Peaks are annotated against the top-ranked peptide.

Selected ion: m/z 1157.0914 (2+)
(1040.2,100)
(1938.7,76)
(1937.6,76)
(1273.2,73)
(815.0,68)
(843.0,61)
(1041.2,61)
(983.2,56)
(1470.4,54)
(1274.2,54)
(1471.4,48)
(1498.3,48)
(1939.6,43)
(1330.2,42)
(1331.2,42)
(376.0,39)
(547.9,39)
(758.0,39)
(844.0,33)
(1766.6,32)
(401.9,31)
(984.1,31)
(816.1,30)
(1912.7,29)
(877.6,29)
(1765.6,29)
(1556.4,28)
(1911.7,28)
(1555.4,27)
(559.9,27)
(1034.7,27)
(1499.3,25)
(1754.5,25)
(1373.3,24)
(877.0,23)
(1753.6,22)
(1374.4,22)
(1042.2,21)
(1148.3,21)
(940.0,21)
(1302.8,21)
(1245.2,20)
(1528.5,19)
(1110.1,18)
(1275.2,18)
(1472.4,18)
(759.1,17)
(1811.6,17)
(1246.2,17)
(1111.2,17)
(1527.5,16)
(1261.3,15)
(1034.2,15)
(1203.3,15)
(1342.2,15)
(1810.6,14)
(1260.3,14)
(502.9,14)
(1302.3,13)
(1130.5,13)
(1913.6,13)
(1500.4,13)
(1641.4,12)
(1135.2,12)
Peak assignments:
* 376.0 = y1 +K[+229.1629]
* 547.9 = y3 +GD
* 758.0 = y5 +PI
* 815.0 = y6 +G
* 983.2 = y8 +PA
* 1040.2 = y9 +G
* 1203.3 = y10 +Y
* 1260.3 = y11 +G
* 1373.3 = y12 +P[+15.9949]
* 1470.4 = y13 +P
* 1527.5 = y14 +G
* 1753.6 = y16 +P[+15.9949]P[+15.9949]
* 877.6 = y16²⁺
* 1810.6 = y17 +G
* 1911.7 = y18 +T
* 401.9 = b2 +[+229.1629]-GD
* 502.9 = b3 +T
* 559.9 = b4 +G
* 843.0 = b7 +P[+15.9949]P[+15.9949]G
* 940.0 = b8 +P
* 1110.1 = b10 +P[+15.9949]G
* 1273.2 = b11 +Y
* 1330.2 = b12 +G
* 1498.3 = b14 +PA
* 1555.4 = b15 +G
* 1765.6 = b17 +PI
* 1937.6 = b19 +GD
* 1245.2 = a11
* 1302.3 = a12
* 759.1 = y5 iso1
* 816.1 = y6 iso1
* 844.0 = b7 iso1
* 984.1 = y8 iso1
* 1041.2 = y9 iso1
* 1274.2 = b11 iso1
* 1331.2 = b12 iso1
* 1374.4 = y12 iso1
* 1471.4 = y13 iso1
* 1499.3 = b14 iso1
* 1528.5 = y14 iso1
* 1556.4 = b15 iso1
* 1754.5 = y16 iso1
* 1766.6 = b17 iso1
* 1811.6 = y17 iso1
* 1912.7 = y18 iso1
* 1938.7 = b19 iso1
Best match: [+229.1629]-GDTGP[+15.9949]P[+15.9949]GPP[+15.9949]GYGPAGPIGDK[+229.1629]
Confidence in the match: leaning
Neutral mass: 2312.168 Da

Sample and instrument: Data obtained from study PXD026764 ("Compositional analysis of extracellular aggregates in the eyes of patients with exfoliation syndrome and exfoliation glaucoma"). Source species: Homo sapiens. Conditions of this sample: material: lens capsule; fraction: 17% acetonitrile elution step. Protease: trypsin. Instrument used: Orbitrap Fusion. Fragmentation used: CID. Fragments were measured at unit resolution, so match them within 0.5 m/z.